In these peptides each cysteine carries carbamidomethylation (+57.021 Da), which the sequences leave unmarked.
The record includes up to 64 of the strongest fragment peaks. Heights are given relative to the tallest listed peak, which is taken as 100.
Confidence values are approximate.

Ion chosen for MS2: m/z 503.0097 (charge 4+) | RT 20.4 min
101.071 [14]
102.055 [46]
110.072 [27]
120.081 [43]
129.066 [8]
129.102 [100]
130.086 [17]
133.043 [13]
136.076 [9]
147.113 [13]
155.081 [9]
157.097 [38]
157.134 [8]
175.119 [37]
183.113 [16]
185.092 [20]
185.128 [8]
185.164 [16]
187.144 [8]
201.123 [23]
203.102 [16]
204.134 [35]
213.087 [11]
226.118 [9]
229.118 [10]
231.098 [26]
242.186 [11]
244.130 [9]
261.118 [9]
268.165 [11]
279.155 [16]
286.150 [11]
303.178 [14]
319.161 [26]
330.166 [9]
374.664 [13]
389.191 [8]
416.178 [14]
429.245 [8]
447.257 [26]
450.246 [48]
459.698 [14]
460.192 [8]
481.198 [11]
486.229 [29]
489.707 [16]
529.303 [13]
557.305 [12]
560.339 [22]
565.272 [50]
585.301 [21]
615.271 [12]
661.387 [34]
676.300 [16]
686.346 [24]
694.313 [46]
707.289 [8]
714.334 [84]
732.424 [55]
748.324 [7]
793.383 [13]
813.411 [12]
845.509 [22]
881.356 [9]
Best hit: SPGPHCAQTEVIATLKN[Deamidated]GK
Posterior probability: 0.99
Could also be: none in contention
Modifications: deamidation on N17
Error: +2.4 ppm
Marked peaks: 129.102 (y1-H2O), 732.424 (y7), 102.055 (immonium E), 157.097 (a2), 204.134 (y2), 661.387 (y6), 110.072 (immonium H), 319.161 (y3), 447.257 (y4), 845.509 (y8), 560.339 (y5), 185.092 (b2), 130.086 (y1-NH3), 459.698 (b9-H2O++), 101.071 (immonium Q), 147.113 (y1), 133.043 (immonium C(cam)), 330.166 (int. TEV), 707.289 (b7), 460.192 (b9-NH3++), 429.245 (y4-H2O), 389.191 (int. PGPH)
Another precursor seems to contribute: VDRDVEVEDFQR, 3+, precursor 502.91. Ions: 175.119 (y1), 303.178 (y2), 450.246 (y3), 486.229 (b4), 565.272 (y4), 585.301 (b5), 694.313 (y5), 793.383 (y6), 813.411 (b7)

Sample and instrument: The sample analysed here came from Homo sapiens. Proteins were proteolysed with trypsin. Fragmentation used: HCD.